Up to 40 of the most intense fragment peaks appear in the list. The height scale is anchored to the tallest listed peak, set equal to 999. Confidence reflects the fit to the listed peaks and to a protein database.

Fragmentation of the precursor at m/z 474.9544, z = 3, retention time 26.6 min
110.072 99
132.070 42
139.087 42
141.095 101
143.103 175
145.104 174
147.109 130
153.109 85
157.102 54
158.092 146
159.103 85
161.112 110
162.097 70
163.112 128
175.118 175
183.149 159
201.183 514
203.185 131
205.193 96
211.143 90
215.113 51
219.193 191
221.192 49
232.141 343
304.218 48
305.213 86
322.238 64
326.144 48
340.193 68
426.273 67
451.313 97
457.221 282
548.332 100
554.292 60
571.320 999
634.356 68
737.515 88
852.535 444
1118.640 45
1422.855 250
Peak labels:
| m/z | ion |
|---|---|
| 175.118 | y1+ |
| 232.141 | y2+ |
| 571.320 | y5+ |
| 737.515 | b1+ |
| 852.535 | b2+ |
| 158.092 | y1-NH3+ |
| 215.113 | y2-NH3+ |
| 554.292 | y5-NH3+ |
| 1422.855 | p+ |
| 305.213 | tag ion |
Putative IDs:
1. (+304.21)-K(+304.21)DPLEGR [0.95]
Mods: an iTRAQ 8-plex tag on the N-terminus and an iTRAQ 8-plex tag on K1; Molecular formula: C48[13C]14H107N17[15N]2O18; Matched intensity: 44%; Protein: Malectin (MLEC, Q14165); Residues: 69-75; Precursor neutral mass: 1421.841 Da; Residues whose order the peaks leave open: P3-E5

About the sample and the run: Organism(s): Homo sapiens. Cell lysate proteins digested and fractionated (apparently cation exchange, CEX fractions); 85 min LC gradient on a TripleTOF 5600. Conditions of this sample: strain: Calu-3; material: cells. The enzyme used for digestion was trypsin. Source instrument: TripleTOF 5600.